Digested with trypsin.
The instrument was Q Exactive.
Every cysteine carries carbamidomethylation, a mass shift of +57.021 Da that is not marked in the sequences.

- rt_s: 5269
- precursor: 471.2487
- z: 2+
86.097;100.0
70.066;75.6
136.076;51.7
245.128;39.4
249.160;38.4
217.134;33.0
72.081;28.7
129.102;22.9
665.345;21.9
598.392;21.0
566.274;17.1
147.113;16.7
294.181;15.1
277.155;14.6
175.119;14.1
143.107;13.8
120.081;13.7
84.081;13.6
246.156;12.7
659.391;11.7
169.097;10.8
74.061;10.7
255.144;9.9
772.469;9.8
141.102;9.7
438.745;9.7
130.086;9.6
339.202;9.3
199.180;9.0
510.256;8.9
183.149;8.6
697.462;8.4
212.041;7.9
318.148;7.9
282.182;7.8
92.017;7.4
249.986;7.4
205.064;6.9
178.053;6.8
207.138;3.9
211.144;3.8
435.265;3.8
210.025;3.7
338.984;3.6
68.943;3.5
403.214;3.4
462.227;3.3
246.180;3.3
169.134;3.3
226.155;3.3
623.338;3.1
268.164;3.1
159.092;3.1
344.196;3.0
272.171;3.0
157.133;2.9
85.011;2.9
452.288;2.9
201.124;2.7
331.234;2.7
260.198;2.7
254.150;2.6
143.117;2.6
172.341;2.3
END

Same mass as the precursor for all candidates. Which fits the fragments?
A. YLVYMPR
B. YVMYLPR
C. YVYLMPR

A

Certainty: 99%
Annotated peaks:
ion	m/z
y1	175.119
y2	272.171
y3	403.214
y4	566.274
y5	665.345
b2	277.155
y2-NH3	255.144
a2	249.160
immonium P	70.066
immonium V	72.081
immonium L/I	86.097
immonium Y	136.076
Probable co-eluting peptide: PFVPVAALK, 2+, precursor 471.29. Ions: y1 147.113, b2 245.128, y2 260.198, y3 331.234, b3 344.196, y6 598.392, y7 697.462